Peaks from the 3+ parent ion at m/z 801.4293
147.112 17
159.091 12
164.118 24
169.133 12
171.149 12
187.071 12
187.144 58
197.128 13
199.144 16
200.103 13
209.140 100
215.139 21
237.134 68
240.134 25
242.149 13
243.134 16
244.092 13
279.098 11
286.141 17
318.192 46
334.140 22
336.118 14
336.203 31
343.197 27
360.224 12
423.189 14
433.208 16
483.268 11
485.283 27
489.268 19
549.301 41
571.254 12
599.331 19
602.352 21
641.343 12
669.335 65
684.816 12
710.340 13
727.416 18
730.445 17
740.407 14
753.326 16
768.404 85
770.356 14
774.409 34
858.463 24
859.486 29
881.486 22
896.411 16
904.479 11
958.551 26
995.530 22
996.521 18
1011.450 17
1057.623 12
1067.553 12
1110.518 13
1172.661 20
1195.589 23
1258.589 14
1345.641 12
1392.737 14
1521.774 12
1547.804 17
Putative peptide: HVVFGEVLEGYDVVEKIENVK
Certainty: 0.90
PTMs: none
Elemental formula: C110H172N26O34
Monoisotopic mass: 2401.2529 Da
Error: +5.5 ppm
Bonds covered: 17 of 20
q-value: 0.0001
Source protein: Peptidyl-prolyl cis-trans isomerase (MMYC01_205749, A0A175W0I4)
Position in protein: 158-178
Taxon: Madurella mycetomatis
Neutral mass: 2401.266 Da
Stretches of unproven order: H1-V2, G5-E6, N19-V20
Annotation: 147.112 (y1); 171.149 (internal-VV-CO); 187.071 (internal-GE); 199.144 (internal-VV); 209.140 (a2); 215.139 (internal-LE-CO); 237.134 (b2); 243.134 (internal-LE); 244.092 (internal-EN); 279.098 (internal-YD); 286.141 (internal-GEV); 318.192 (b3-H2O); 334.140 (internal-FGE); 336.118 (internal-GYD); 336.203 (b3); 343.197 (y3-NH3); 360.224 (y3); 433.208 (internal-VFGE); 483.268 (b4); 489.268 (y4); 602.352 (y5); 641.343 (a6); 669.335 (b6); 730.445 (y6); 740.407 (a7); 768.404 (b7); 858.463 (y15-H2O(2+)); 859.486 (y7); 881.486 (b8); 958.551 (y8); 1057.623 (y9); 1067.553 (b10); 1172.661 (y10); 1345.641 (b12); 1392.737 (y12); 1521.774 (y13)

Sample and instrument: Material from Madurella mycetomatis was analysed. Sample conditions: strain: MM55; material: mycelia; treatment: iron limitation; time: 7 days; medium: iron-deplete yeast nitrogen base with glucose and glutamine, pH 6.5; extract: SDS lysate, FASP tryptic digest. Protease for the digest: trypsin. Spectra were recorded on Q Exactive using HCD fragmentation.